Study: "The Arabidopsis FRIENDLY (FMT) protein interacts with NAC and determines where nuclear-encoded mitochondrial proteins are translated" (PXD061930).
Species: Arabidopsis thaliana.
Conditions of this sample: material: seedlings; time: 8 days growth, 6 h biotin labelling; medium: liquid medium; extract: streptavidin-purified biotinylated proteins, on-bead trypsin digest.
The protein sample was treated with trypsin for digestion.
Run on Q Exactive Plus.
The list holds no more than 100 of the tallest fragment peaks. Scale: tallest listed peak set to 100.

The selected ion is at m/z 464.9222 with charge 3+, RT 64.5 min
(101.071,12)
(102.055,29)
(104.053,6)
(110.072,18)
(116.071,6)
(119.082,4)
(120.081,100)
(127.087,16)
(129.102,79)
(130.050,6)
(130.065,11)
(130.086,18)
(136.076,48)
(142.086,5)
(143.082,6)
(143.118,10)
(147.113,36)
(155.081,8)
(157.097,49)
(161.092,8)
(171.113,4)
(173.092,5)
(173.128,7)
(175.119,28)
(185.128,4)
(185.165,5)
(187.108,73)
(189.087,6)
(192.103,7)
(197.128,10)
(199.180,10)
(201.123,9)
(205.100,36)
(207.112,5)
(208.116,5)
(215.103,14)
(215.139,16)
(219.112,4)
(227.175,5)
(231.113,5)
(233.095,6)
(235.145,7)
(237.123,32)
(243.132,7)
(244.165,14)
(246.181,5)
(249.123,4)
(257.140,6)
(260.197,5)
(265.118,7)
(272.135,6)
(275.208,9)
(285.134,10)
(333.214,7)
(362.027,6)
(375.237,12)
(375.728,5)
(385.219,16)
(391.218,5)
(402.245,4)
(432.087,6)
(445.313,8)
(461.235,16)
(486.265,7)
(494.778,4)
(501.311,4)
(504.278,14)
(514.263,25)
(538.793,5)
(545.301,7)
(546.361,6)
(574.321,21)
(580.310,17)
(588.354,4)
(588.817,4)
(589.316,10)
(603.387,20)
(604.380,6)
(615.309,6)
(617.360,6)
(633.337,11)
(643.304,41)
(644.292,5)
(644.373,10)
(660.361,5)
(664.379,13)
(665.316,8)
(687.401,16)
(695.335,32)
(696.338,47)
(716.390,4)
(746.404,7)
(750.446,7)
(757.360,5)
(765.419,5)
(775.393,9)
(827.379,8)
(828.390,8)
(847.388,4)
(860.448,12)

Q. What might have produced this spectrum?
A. RDLEEFGTGLKK (secure)

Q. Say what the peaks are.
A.
102.055,E immonium
120.081,F immonium
129.102,y1-H2O
130.086,y1-NH3
147.113,y1
249.123,b4-NH3²⁺
272.135,b2
275.208,y2
375.728,y7²⁺
385.219,b3
445.313,y4
486.265,a4
514.263,b4
546.361,y5
603.387,y6
615.309,b11-NH3²⁺
643.304,b5
750.446,y7
847.388,b7

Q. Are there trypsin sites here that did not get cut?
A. 2 left uncut: after R1 and K11.

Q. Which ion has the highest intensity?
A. The ion F immonium accounts for m/z 120.081: the immonium ion of phenylalanine.

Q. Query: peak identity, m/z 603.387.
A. What appears at m/z 603.387 is y6, namely the last 6 residues (GTGLKK), charge 1+.